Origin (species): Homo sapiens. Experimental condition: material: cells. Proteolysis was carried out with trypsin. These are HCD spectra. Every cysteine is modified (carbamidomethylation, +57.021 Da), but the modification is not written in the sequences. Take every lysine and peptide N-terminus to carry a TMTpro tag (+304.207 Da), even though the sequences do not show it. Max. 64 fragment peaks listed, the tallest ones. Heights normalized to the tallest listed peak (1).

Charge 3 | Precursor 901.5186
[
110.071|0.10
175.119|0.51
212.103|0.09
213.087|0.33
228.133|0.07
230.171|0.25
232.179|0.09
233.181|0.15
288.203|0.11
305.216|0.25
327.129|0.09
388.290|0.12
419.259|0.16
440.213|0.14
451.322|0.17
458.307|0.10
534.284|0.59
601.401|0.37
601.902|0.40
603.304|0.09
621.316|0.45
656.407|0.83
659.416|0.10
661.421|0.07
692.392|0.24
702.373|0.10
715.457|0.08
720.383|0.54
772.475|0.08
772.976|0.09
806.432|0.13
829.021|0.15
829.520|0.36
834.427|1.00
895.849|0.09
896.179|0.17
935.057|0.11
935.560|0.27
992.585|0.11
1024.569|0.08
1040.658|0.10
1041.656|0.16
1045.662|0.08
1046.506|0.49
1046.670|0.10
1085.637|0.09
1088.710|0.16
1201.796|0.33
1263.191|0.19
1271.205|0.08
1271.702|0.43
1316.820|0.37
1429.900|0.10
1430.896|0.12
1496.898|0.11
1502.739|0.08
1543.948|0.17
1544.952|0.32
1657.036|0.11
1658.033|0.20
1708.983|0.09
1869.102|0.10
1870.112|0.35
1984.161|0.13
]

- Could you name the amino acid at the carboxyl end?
  R (arginine).

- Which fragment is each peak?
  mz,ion
175.12,y1 +R
288.20,y2 +L
458.31,y4 +AV
656.41,y6 +PT
1088.71,y7 +K
1201.80,y8 +L
601.40,y8^2
1316.82,y9 +D
1429.90,y10 +I
715.46,y10^2
1543.95,y11 +N
772.48,y11^2
1657.04,y12 +I
829.02,y12^2
1869.10,y14 +PD
935.06,y14^2
419.26,b1 +N
534.28,b2 +D
621.32,b3 +S
720.38,b4 +V
834.43,b5 +N
1046.51,b7 +PD
603.30,b3-H2O
702.37,b4-H2O
692.39,a4
806.43,a5
212.10,int. NP
213.09,int. PD
228.13,int. IN
327.13,int. NPD
440.21,int. NPDI
661.42,int. DLK
305.22,whole tag
601.90,y8^2 iso1
772.98,y11^2 iso1
1430.90,y10 iso1
1658.03,y12 iso1

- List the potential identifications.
  NDSVNPDINIDLKPTAVLR
Confidence: high, 99%

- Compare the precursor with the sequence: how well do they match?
  The calculated m/z comes out at 901.5159, for an error of +3.0 ppm.

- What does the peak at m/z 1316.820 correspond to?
  Assignment for m/z 1316.820: y9, i.e. the last 9 residues (DLKPTAVLR), charge 1+.